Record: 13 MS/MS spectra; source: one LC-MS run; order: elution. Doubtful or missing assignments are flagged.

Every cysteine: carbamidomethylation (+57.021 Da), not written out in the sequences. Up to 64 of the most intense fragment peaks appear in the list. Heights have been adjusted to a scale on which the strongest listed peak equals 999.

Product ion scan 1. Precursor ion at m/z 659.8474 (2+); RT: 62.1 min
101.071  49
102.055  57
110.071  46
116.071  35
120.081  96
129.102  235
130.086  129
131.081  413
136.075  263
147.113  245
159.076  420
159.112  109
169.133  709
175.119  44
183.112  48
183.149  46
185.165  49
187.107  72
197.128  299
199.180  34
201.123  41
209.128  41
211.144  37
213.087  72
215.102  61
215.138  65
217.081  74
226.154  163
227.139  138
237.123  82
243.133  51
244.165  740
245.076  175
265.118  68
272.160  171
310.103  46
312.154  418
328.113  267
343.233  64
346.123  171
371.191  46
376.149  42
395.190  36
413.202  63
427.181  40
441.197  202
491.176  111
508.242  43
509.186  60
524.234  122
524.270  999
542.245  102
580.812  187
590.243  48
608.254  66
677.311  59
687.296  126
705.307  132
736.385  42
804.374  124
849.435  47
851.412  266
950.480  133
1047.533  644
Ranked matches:
#1 IEQVEIVTMEK: medium
Annotated peaks:
147.11	y(1) +K
508.24	y(4) +TME
849.44	y(7) +EIV
243.13	b(2) +IE
371.19	b(3) +Q
129.10	y(1)-H2O
130.09	y(1)-NH3
215.14	a(2)
101.07	immonium Q
102.06	immonium E

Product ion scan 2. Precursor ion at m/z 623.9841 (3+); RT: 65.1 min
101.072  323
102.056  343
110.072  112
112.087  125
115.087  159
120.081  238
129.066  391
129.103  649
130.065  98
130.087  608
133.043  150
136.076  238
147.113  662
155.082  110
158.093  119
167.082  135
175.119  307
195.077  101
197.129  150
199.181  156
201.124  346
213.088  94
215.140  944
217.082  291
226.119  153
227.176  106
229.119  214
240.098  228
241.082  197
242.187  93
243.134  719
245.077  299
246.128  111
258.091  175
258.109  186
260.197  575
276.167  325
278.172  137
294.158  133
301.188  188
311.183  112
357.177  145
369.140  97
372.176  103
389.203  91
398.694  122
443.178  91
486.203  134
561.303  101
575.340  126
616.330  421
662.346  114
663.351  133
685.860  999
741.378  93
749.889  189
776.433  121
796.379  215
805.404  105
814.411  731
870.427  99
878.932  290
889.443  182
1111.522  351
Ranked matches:
#1 IEEQPGRPCLDLSDIK: fairly high
Modified residues: only the fixed ones; Elemental formula: C79H132N22O28S; Mass error: +0.1 ppm; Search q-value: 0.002; Protein's organism: Brugia malayi
Annotated peaks:
147.11	y(1) +K
260.20	y(2) +I
575.34	y(5) +LSD
685.86	y(12)²⁺
749.89	y(13)²⁺ +Q
814.41	y(14)²⁺ +E
878.93	y(15)²⁺ +E
243.13	b(2) +IE
372.18	b(3) +E
129.10	y(1)-H2O
130.09	y(1)-NH3
242.19	y(2)-H2O
741.38	y(13)-NH3²⁺
805.40	y(14)-H2O²⁺
870.43	y(15)-NH3²⁺
215.14	a(2)
155.08	internal PG
201.12	internal LS
226.12	internal QP
229.12	internal LD
240.10	internal EQ-H2O
258.09	internal PC
258.11	internal EQ
311.18	internal PGR
486.20	internal PCLD
101.07	immonium Q
102.06	immonium E
112.09	immonium R-NH3
133.04	immonium C(cam)

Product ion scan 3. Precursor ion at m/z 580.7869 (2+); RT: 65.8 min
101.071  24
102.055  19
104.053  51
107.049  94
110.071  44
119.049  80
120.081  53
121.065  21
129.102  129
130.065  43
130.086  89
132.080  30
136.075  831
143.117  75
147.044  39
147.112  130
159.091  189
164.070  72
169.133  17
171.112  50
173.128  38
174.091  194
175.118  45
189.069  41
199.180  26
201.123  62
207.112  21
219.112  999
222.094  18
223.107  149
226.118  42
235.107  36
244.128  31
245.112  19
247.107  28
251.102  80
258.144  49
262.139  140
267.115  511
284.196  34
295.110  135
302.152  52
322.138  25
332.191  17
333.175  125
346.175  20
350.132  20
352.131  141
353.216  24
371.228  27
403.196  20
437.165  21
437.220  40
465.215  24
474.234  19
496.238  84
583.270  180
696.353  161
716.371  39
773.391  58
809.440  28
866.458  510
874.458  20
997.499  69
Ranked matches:
#1 YMGLISYADK: high
Modified residues: none; Elemental formula: C53H81N11O16S; Mass error: +0.8 ppm; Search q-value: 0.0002; Protein's organism: Brugia malayi
Annotated peaks:
147.11	y(1) +K
262.14	y(2) +D
333.18	y(3) +A
496.24	y(4) +Y
583.27	y(5) +S
696.35	y(6) +I
809.44	y(7) +L
866.46	y(8) +G
997.50	y(9) +M
295.11	b(2) +YM
352.13	b(3) +G
465.22	b(4) +L
129.10	y(1)-H2O
130.09	y(1)-NH3
244.13	y(2)-H2O
245.11	y(2)-NH3
267.12	a(2)
437.22	a(4)
143.12	internal GL-CO
171.11	internal GL
173.13	internal IS-CO
189.07	internal MG
201.12	internal IS
207.11	internal YA-CO
223.11	internal SY-CO
235.11	internal YA
251.10	internal SY
284.20	internal GLI
302.15	internal MGL
322.14	internal SYA
350.13	internal YAD
371.23	internal GLIS
437.17	internal SYAD
104.05	immonium M
136.08	immonium Y

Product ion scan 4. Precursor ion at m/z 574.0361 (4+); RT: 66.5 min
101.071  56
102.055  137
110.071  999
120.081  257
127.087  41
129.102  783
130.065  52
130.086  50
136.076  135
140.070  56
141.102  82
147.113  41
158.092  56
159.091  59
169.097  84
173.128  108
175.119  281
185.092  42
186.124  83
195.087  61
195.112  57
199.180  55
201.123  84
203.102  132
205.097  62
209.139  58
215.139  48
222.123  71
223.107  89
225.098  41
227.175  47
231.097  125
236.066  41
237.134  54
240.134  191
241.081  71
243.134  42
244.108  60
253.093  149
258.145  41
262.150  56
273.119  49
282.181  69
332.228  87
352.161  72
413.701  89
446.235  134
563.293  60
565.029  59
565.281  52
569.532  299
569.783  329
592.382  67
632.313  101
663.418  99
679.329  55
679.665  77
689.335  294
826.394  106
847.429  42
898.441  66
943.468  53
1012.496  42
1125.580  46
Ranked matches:
#1 EKTEESIDHVISVHGWGVDR: fairly high
Modified residues: none; Elemental formula: C99H153N29O34; Mass error: +0.8 ppm; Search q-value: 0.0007
Annotated peaks:
175.12	y(1) +R
195.11	y(3)²⁺ +VD
446.24	y(4) +G
632.31	y(5) +W
689.34	y(6) +G
826.39	y(7) +H
413.70	y(7)²⁺
1012.50	y(9) +SV
1125.58	y(10) +I
563.29	y(10)²⁺
679.33	y(18)³⁺
258.15	b(2) +EK
158.09	y(1)-NH3
273.12	y(2)-NH3
240.13	b(2)-H2O
102.06	a(1)
569.53	parent-H2O⁴⁺
569.78	parent-NH3⁴⁺
173.13	internal SI-CO
195.09	internal HG
201.12	internal SI
203.10	internal TE-CO
209.14	internal HV-CO
225.10	internal DH-CO
231.10	internal TE
237.13	internal HV
244.11	internal GW
253.09	internal DH
352.16	internal DHV
110.07	immonium H
159.09	immonium W
679.67	y(18)³⁺ isotope

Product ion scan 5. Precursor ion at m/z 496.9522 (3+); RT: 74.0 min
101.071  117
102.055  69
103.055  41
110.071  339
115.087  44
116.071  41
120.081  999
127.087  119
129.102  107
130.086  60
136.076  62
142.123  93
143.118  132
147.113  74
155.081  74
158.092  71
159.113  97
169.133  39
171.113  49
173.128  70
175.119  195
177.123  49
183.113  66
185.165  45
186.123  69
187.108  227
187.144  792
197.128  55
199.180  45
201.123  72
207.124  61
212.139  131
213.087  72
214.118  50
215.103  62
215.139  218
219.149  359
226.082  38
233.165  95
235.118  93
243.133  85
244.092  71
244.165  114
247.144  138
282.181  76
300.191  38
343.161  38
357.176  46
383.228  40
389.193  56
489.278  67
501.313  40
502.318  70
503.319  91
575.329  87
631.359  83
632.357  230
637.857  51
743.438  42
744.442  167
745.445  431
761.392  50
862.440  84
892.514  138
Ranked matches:
#1 TILSVLTEGPPHPK: high
Modified residues: none; Elemental formula: C68H113N17O20; Mass error: -0.0 ppm; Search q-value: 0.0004; Protein's organism: Brugia malayi
Annotated peaks:
147.11	y(1) +K
244.17	y(2) +P
575.33	y(5) +PPH
761.39	y(7) +EG
862.44	y(8) +T
637.86	y(12)²⁺
215.14	b(2) +TI
129.10	y(1)-H2O
130.09	y(1)-NH3
197.13	b(2)-H2O
187.14	a(2)
282.18	internal LSV-H2O
300.19	internal LSV
389.19	internal GPPH
102.06	immonium E
110.07	immonium H

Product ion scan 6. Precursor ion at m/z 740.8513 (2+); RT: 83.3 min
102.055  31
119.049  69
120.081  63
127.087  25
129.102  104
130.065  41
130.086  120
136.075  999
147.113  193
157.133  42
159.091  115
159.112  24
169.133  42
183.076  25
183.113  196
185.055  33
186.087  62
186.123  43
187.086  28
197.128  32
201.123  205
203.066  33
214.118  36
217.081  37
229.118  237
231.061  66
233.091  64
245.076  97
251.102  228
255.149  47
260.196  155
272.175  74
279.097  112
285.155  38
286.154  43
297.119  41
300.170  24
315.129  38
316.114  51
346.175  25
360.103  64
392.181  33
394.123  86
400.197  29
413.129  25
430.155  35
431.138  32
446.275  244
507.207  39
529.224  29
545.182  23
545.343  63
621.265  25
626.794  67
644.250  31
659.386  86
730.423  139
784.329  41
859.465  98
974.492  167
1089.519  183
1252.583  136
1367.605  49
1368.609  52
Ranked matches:
#1 LDYDDEANVWLK: high
Modified residues: none; Elemental formula: C67H97N15O23; Mass error: -0.1 ppm; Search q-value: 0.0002; Protein's organism: Brugia malayi
Annotated peaks:
147.11	y(1) +K
260.20	y(2) +L
446.28	y(3) +W
545.34	y(4) +V
659.39	y(5) +N
730.42	y(6) +A
859.47	y(7) +E
974.49	y(8) +D
1089.52	y(9) +D
1252.58	y(10) +Y
626.79	y(10)²⁺
1367.61	y(11) +D
229.12	b(2) +LD
392.18	b(3) +Y
507.21	b(4) +D
129.10	y(1)-H2O
130.09	y(1)-NH3
201.12	a(2)
186.09	internal AN
186.12	internal NV-CO
203.07	internal DD-CO
214.12	internal NV
217.08	internal DE-CO
231.06	internal DD
245.08	internal DE
251.10	internal DY-CO
272.18	internal WL-CO
279.10	internal DY
285.16	internal ANV
286.15	internal VW
297.12	internal EAN-H2O
300.17	internal WL
315.13	internal EAN
316.11	internal DEA
360.10	internal DDE
394.12	internal DYD
400.20	internal NVW
430.16	internal DEAN
431.14	internal DDEA
102.06	immonium E
136.08	immonium Y
159.09	immonium W
1368.61	y(11) isotope

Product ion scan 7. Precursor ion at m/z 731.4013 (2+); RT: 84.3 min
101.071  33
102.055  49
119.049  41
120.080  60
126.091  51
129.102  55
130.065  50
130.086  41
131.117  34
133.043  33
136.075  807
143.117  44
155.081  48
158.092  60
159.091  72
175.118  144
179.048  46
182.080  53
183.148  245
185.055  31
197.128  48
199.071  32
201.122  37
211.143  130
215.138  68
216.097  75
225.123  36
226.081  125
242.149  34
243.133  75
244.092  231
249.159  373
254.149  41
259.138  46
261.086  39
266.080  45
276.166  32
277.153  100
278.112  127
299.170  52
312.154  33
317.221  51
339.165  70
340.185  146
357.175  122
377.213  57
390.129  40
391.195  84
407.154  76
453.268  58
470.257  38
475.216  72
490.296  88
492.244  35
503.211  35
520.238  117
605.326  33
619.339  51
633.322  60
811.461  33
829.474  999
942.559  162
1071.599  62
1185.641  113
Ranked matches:
#1 LYNELPIELTTR: high
Modified residues: none; Elemental formula: C66H108N16O21; Mass error: +0.4 ppm; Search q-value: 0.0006
Annotated peaks:
175.12	y(1) +R
276.17	y(2) +T
377.21	y(3) +T
490.30	y(4) +L
619.34	y(5) +E
829.47	y(7) +PI
942.56	y(8) +L
1071.60	y(9) +E
1185.64	y(10) +N
277.15	b(2) +LY
391.20	b(3) +N
520.24	b(4) +E
633.32	b(5) +L
158.09	y(1)-NH3
259.14	y(2)-NH3
811.46	y(7)-H2O
503.21	b(4)-NH3
249.16	a(2)
492.24	a(4)
605.33	a(5)
183.15	internal LP-CO
197.13	internal LT-H2O
211.14	internal LP
215.14	internal LT
216.10	internal NE-CO
225.12	internal EL-H2O
226.08	internal NE-H2O
243.13	internal EL
244.09	internal NE
278.11	internal YN
339.17	internal NEL-H2O
340.19	internal ELP
357.18	internal NEL
407.15	internal YNE
453.27	internal ELPI
102.06	immonium E
136.08	immonium Y

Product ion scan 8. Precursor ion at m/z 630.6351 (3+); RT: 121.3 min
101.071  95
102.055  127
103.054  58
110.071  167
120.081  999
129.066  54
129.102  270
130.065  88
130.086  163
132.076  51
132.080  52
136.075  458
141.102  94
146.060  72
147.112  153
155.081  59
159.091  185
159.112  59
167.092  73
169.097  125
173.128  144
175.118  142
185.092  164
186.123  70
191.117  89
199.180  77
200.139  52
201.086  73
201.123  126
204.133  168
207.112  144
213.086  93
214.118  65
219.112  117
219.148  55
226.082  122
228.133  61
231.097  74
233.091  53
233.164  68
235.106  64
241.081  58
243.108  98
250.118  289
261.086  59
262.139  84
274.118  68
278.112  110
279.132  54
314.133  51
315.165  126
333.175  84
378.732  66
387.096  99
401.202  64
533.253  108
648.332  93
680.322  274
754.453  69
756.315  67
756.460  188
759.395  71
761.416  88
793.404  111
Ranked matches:
#1 NYTTEFVNQLFAEEGK: high
Modified residues: none; Elemental formula: C85H124N20O29; Mass error: -0.4 ppm; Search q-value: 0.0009
Annotated peaks:
147.11	y(1) +K
204.13	y(2) +G
333.18	y(3) +E
167.09	y(3)²⁺
533.25	y(5) +AE
680.32	y(6) +F
793.40	y(7) +L
278.11	b(2) +NY
756.32	b(6)
129.10	y(1)-H2O
130.09	y(1)-NH3
186.12	y(2)-H2O
315.17	y(3)-H2O
261.09	b(2)-NH3
250.12	a(2)
191.12	internal FA-CO
201.09	internal AE
213.09	internal TE-H2O
214.12	internal VN
219.11	internal FA
231.10	internal TE
243.11	internal NQ
101.07	immonium Q
102.06	immonium E
120.08	immonium F
136.08	immonium Y

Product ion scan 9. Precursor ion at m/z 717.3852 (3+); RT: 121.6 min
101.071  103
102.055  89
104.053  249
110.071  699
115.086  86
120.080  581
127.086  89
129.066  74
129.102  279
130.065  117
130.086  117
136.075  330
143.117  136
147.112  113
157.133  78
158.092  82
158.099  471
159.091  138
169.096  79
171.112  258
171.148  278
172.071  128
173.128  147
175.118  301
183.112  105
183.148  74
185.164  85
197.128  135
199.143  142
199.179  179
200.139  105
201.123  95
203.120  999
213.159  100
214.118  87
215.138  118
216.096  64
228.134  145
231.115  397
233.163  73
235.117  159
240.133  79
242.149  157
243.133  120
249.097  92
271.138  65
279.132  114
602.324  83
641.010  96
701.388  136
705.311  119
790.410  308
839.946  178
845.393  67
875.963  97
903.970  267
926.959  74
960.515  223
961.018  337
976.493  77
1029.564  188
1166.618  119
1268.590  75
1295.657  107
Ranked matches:
#1 MVLGAVGNIEHSQIVNLAER: high
Modified residues: none; Elemental formula: C92H156N28O29S; Mass error: +1.1 ppm; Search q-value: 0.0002
Annotated peaks:
175.12	y(1) +R
602.32	y(5)
701.39	y(6) +V
1029.56	y(9) +SQI
1166.62	y(10) +H
1295.66	y(11) +E
790.41	y(14)²⁺ +GNI
839.95	y(15)²⁺ +V
903.97	y(17)²⁺ +GA
960.52	y(18)²⁺ +L
231.12	b(2) +MV
158.09	y(1)-NH3
203.12	a(2)
228.13	internal GAV
242.15	internal LGA
271.14	internal VGN
101.07	immonium Q
102.06	immonium E
104.05	immonium M
110.07	immonium H
961.02	y(18)²⁺ isotope

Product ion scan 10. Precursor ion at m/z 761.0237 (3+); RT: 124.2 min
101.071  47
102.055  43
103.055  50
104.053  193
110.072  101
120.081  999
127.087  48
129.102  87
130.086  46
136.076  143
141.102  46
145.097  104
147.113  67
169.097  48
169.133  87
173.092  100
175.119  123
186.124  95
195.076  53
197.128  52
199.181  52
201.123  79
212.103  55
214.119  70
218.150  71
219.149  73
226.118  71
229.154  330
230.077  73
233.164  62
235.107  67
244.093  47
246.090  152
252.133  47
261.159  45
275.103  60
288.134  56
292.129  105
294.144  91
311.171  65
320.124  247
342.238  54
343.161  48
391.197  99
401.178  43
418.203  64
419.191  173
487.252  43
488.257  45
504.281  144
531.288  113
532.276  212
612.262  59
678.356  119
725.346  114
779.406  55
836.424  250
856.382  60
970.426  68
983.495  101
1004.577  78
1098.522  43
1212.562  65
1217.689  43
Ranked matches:
#1 NPVEDGIMNVNDFGTFLNER: high
Modified residues: none; Elemental formula: C98H149N27O34S; Mass error: +0.5 ppm; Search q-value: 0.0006
Annotated peaks:
175.12	y(1) +R
418.20	y(3) +NE
531.29	y(4) +L
678.36	y(5) +F
779.41	y(6) +T
836.42	y(7) +G
983.50	y(8) +F
1098.52	y(9) +D
1212.56	y(10) +N
212.10	b(2) +NP
311.17	b(3) +V
612.26	b(6) +EDG
725.35	b(7) +I
856.38	b(8) +M
970.43	b(9) +N
401.18	y(3)-NH3
195.08	b(2)-NH3
294.14	b(3)-NH3
169.13	internal PV-CO
186.12	internal NV-CO
197.13	internal PV
214.12	internal NV
230.08	internal ND
233.16	internal FL-CO
244.09	internal NE
246.09	internal MN
261.16	internal FL
320.12	internal DFG
102.06	immonium E
104.05	immonium M
120.08	immonium F

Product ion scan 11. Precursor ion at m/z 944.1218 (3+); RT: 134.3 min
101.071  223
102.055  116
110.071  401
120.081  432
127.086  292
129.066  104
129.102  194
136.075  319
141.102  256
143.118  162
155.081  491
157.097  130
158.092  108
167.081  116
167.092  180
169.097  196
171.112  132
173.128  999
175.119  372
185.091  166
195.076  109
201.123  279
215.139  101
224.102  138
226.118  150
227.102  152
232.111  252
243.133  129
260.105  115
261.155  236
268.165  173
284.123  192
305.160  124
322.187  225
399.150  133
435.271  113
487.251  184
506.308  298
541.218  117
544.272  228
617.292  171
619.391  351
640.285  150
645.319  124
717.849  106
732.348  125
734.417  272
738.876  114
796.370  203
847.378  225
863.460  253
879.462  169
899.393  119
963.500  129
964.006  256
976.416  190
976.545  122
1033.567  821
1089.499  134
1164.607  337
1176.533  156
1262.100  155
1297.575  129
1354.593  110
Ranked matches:
#1 CVGSHVGVSIGEDGPSQMGLEDIALFR: high
Modified residues: only the fixed ones; Elemental formula: C120H192N34O41S2; Mass error: +0.4 ppm; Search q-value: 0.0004; Protein's organism: Brugia malayi
Annotated peaks:
175.12	y(1) +R
322.19	y(2) +F
435.27	y(3) +L
506.31	y(4) +A
619.39	y(5) +I
734.42	y(6) +D
863.46	y(7) +E
976.55	y(8) +L
1033.57	y(9) +G
1164.61	y(10) +M
738.88	y(13)²⁺ +PSQ
260.11	b(2) +CV
541.22	b(5) +GSH
640.29	b(6) +V
796.37	b(8) +GV
1297.58	b(13)
1354.59	b(14) +G
899.39	b(18)²⁺
158.09	y(1)-NH3
305.16	y(2)-NH3
232.11	a(2)
127.09	internal GP-CO
129.10	internal VG-CO
143.12	internal IG-CO
155.08	internal GP
157.10	internal VG
167.08	internal PS-H2O
171.11	internal IG
173.13	internal SI-CO
185.09	internal PS
201.12	internal SI
215.14	internal LE-CO
243.13	internal LE
399.15	internal EDGP
101.07	immonium Q
102.06	immonium E
110.07	immonium H
120.08	immonium F

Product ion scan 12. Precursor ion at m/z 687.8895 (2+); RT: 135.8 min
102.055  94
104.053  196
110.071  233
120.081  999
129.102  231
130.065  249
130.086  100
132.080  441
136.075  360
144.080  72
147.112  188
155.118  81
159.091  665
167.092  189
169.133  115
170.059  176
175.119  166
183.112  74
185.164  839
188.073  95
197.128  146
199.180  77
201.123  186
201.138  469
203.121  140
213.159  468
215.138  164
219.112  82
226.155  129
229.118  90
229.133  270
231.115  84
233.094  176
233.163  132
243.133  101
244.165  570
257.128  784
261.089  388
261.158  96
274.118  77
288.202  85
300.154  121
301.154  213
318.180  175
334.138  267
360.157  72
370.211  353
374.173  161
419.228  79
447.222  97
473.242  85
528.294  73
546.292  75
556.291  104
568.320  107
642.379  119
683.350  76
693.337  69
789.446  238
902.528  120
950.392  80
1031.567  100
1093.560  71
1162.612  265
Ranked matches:
#1 IVMELFADIVPK: high
Modified residues: none; Elemental formula: C65H107N13O17S; Mass error: +1.2 ppm; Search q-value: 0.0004
Annotated peaks:
147.11	y(1) +K
244.17	y(2) +P
642.38	y(6)
789.45	y(7) +F
902.53	y(8) +L
1031.57	y(9) +E
1162.61	y(10) +M
213.16	b(2) +IV
473.24	b(4) +ME
129.10	y(1)-H2O
130.09	y(1)-NH3
226.16	y(2)-H2O
568.32	b(5)-H2O
185.16	a(2)
300.15	internal ADI
334.14	internal FAD
360.16	internal VME
374.17	internal MEL
447.22	internal LFAD
102.06	immonium E
104.05	immonium M
120.08	immonium F

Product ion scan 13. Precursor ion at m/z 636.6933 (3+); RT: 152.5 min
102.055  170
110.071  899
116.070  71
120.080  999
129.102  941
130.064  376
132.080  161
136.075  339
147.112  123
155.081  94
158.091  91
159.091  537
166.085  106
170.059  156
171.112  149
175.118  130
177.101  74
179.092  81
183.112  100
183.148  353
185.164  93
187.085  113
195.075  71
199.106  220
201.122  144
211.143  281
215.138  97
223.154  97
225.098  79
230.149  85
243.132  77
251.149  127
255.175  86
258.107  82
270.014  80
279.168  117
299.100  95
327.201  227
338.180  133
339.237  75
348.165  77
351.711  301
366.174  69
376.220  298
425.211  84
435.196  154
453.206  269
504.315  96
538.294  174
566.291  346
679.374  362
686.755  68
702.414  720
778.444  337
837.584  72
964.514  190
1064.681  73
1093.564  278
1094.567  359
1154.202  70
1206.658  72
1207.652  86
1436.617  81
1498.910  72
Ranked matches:
#1 DLSHLIVWEIPTKPLF: high
Modified residues: none; Elemental formula: C93H142N20O23; Mass error: +1.3 ppm; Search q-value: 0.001; Protein's organism: Brugia malayi
Annotated peaks:
166.09	y(1) +F
279.17	y(2) +L
376.22	y(3) +P
504.32	y(4) +K
702.41	y(6) +PT
351.71	y(6)²⁺
453.21	b(4)
566.29	b(5) +L
679.37	b(6) +I
778.44	b(7) +V
964.51	b(8) +W
1093.56	b(9) +E
435.20	b(4)-H2O
201.12	a(2)
425.21	a(4)
538.29	a(5)
171.11	internal PT-CO
183.15	internal IP-CO
199.11	internal PT
211.14	internal IP
215.14	internal EI-CO
223.15	internal HL-CO
225.10	internal SH
230.15	internal TK
243.13	internal EI
251.15	internal HL
327.20	internal PTK
338.18	internal LSH
339.24	internal KPL
102.06	immonium E
110.07	immonium H
120.08	immonium F
159.09	immonium W
1094.57	b(9) isotope

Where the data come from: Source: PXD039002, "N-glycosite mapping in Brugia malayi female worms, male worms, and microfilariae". The analysed material came from Brugia malayi. The sample: material: microfilariae; time: microfilariae; treatment: PNGase F deglycosylation in 18O water; extract: total tryptic peptides (no enrichment). The sample was digested using trypsin. Precursors were fragmented using HCD; instrument: Q Exactive.